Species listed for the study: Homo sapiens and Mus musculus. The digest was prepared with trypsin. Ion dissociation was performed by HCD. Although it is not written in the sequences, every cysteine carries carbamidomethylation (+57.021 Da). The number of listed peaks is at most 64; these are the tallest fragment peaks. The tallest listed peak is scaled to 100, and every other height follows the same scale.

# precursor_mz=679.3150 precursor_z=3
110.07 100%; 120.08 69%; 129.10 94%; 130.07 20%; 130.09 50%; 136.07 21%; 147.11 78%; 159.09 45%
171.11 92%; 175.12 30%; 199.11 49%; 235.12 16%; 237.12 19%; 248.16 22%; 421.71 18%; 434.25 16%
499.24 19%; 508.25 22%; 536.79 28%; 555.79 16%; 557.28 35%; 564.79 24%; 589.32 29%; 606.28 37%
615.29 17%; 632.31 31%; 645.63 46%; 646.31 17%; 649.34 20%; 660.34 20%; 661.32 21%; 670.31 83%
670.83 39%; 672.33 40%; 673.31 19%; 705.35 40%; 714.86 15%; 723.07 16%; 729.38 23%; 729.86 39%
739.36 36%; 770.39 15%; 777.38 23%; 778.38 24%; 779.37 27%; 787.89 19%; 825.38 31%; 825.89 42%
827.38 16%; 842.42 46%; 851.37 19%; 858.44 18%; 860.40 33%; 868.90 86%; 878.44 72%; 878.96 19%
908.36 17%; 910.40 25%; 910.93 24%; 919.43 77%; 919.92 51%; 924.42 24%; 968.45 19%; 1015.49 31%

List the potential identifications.
  TPTSGDFSDLHTQTNWTK (confident, 99%)

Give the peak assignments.
110.07 imm H
120.08 imm F
129.10 y1-H2O
130.09 y1-NH3
147.11 y1
159.09 imm W
171.11 a2
199.11 b2
248.16 y2
434.25 y3
499.24 y8-H2O(2+)
508.25 y8(2+)
555.79 y9-H2O(2+)
564.79 y9(2+)
632.31 y5-NH3
645.63 y17(3+)
649.34 y5
673.31 precursor-H2O(3+)
739.36 y12(2+)
777.38 y6
825.38 y14(2+)
860.40 y15-NH3(2+)
868.90 y15(2+)
878.44 y7
908.36 b9
910.40 y16-H2O(2+)
919.43 y16(2+)
1015.49 y8